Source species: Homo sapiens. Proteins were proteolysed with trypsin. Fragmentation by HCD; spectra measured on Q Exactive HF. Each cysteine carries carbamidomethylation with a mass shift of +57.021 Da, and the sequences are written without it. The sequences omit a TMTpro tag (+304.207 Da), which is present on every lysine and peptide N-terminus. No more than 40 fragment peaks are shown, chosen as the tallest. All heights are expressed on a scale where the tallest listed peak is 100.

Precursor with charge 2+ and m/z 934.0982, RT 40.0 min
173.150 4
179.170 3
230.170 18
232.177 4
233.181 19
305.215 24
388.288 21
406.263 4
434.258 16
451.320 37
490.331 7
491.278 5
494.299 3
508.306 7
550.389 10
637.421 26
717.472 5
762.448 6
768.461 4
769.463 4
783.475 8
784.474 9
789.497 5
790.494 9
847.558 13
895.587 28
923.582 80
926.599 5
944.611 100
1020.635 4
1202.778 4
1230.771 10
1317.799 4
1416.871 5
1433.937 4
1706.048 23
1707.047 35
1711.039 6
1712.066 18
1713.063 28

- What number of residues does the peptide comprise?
  Length: 9 residues.

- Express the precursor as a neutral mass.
  In daltons, 1866.182, from (m/z − 1.00728) × 2.

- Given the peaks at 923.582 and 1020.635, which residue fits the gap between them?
  The interval measures 97.053 and matches proline (P), residue mass 97.053.

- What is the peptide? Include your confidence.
  1) EGKPPISVK, secure

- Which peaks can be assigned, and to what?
  y6 944.61
b3 923.58
y1 451.32
a3 895.59
y3 637.42
intact tag 305.22
b1 434.26
y5 847.56
y2 550.39
b6 1230.77
internal-GK 490.33
b2 491.28
y8 2+ 717.47
b8 1416.87
y6-H2O 926.60
y8 1433.94
b7 1317.80
b4 1020.64
a6 1202.78
a1 406.26
internal-PPISV 494.30

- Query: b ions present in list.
  b1, b2, b3, b4, b6, b7 and b8.

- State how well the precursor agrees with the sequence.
  By calculation the m/z is 934.0953, which means an error of +3.1 ppm.